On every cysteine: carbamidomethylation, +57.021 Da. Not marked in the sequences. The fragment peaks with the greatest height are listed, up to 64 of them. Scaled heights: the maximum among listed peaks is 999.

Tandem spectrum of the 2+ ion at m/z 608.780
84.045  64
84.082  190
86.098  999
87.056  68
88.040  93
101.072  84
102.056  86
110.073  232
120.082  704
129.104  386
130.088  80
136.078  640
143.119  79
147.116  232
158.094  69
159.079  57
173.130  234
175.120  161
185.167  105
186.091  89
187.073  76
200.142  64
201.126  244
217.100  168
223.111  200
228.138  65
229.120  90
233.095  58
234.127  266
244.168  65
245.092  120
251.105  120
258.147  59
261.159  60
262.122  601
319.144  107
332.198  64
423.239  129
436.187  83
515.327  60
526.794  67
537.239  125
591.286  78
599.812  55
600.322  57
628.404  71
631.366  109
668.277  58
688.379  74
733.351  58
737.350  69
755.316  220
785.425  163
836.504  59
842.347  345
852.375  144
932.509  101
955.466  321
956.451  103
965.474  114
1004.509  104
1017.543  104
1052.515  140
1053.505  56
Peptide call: FNLSSMTCEK (99%)
Modified residues: only the fixed ones | Chemical formula: C50H81N13O18S2 | Calculated mass: 1215.5264 Da | Explained intensity: 46% | Bonds covered: 7 of 9 | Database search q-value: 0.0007 | Peptide ends: one end was not made by the enzyme | Residues the ladder does not order: F1-N2, C8-E9
Annotated peaks: 84.045 imm E-H2O, 84.082 imm K-NH3, 86.098 imm L/I, 87.056 imm N, 102.056 imm E, 120.082 imm F, 129.104 y1-H2O, 130.088 y1-NH3, 147.116 y1, 234.127 a2, 245.092 b2-NH3, 258.147 y2-H2O, 262.122 b2, 436.187 y3, 537.239 y4, 668.277 y5, 755.316 y6, 842.347 y7

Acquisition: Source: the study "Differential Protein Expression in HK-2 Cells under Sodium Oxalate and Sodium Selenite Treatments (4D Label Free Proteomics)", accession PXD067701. Sample species: Homo sapiens. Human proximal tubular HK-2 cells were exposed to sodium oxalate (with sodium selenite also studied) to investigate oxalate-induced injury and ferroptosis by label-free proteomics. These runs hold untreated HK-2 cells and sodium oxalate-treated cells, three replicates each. The protease used was trypsin. The peptide ions were fragmented by HCD; the mass spectrometer was Q Exactive.